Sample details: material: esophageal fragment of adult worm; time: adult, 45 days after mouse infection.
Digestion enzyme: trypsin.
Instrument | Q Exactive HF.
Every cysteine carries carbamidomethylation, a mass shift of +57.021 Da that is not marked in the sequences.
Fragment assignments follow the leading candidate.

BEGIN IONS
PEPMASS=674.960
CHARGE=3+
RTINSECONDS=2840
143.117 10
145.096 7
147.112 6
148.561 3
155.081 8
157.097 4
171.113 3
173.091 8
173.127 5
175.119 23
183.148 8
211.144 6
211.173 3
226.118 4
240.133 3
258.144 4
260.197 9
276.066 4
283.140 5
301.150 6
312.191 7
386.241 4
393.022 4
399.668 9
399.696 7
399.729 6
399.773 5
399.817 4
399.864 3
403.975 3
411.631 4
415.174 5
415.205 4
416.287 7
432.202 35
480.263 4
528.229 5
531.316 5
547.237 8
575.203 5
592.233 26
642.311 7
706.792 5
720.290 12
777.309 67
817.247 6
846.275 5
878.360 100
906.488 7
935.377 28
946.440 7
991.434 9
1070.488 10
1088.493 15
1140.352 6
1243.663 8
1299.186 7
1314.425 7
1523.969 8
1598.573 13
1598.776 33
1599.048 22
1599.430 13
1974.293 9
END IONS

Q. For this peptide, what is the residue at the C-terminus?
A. Arginine [R].

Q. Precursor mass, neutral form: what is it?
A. By the relation M = (m/z − 1.00728) × 3, M is 2021.858 Da.

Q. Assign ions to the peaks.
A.
- y1 +R, 175.119
- y4 +CPC, 592.233
- y5 +Q, 720.290
- y6 +G, 777.309
- y7 +T, 878.360
- y9 +PL, 1088.493
- b2 +VG, 157.097
- b6, 547.237
- b9 +LCD, 935.377
- y3-NH3, 415.174
- y4-NH3, 575.203
- y9-H2O, 1070.488
- b3-H2O, 226.118
- b7-H2O, 642.311
- int. PL-CO, 183.148
- int. PL, 211.144
- int. CD, 276.066
- int. PLT, 312.191

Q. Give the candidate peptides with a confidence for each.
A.
- VGSTSDLCDPLTGQCPCR	99%

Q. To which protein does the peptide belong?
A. Laminin beta chain-related (A0A5K4ERY9), residues 1099 to 1116 (other genes whose proteins hold it: 1).

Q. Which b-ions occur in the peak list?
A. b2, b6 and b9.

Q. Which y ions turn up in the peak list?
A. y1, y4, y5, y6, y7 and y9.